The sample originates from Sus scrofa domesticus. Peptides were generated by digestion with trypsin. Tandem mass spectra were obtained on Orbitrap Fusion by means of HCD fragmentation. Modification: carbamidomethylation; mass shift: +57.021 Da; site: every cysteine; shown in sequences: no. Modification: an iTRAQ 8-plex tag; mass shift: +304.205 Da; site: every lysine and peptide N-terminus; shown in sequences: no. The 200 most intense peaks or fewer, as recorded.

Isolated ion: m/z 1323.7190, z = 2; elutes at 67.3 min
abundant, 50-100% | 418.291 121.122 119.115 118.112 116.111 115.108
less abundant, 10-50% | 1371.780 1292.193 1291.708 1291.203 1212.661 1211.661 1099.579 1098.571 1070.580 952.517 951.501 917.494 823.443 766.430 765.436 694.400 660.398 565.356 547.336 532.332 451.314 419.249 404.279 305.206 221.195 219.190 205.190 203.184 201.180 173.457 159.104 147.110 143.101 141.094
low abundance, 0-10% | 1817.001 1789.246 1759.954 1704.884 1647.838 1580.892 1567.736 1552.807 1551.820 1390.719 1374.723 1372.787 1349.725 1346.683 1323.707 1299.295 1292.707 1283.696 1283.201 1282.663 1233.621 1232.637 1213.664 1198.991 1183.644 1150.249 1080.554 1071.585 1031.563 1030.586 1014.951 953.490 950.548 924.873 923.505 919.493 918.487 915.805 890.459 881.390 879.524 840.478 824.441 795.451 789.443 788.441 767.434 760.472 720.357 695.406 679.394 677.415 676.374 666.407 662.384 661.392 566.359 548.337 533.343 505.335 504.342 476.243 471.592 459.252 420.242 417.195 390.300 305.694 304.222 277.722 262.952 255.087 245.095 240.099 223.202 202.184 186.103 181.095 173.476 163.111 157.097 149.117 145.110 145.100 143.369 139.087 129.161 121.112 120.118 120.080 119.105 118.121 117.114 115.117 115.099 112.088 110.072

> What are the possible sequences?
IEFEQFLPM(+15.99)LQAISNNK
Reliability: very strong
Lower-ranked matches: none found

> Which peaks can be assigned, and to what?
119.115 = tag reporter; 118.112 = tag reporter; 116.111 = tag reporter; 121.122 = tag reporter; 115.108 = tag reporter; 418.291 = b1; 951.501 = b5; 547.336 = b2; 1098.571 = b6; 766.430 = y4; 451.314 = y1; 694.400 = b3; 565.356 = y2; 1291.708 = prec-64^2+; 1211.661 = b7; 823.443 = b4; 1070.580 = a6; 1371.780 = y10-64; 1099.579 = b6 isotope; 1212.661 = b7 isotope; 1372.787 = y10-64 isotope; 661.392 = y3-18; 679.394 = y3; 1213.664 = b7 2nd isotope; 795.451 = a4; 390.300 = a1; 666.407 = a3; 767.434 = y4 isotope; 923.505 = a5; 566.359 = y2 isotope; 950.548 = y6; 1071.585 = a6 isotope; 824.441 = b4 isotope; 120.118 = tag reporter; 548.337 = b2 isotope; 119.105 = tag reporter; 117.114 = tag reporter; 1080.554 = b6-18; 1323.707 = prec^2+; 121.112 = tag reporter; 695.406 = b3 isotope; 1817.001 = b13-64; 118.121 = tag reporter; 115.117 = tag reporter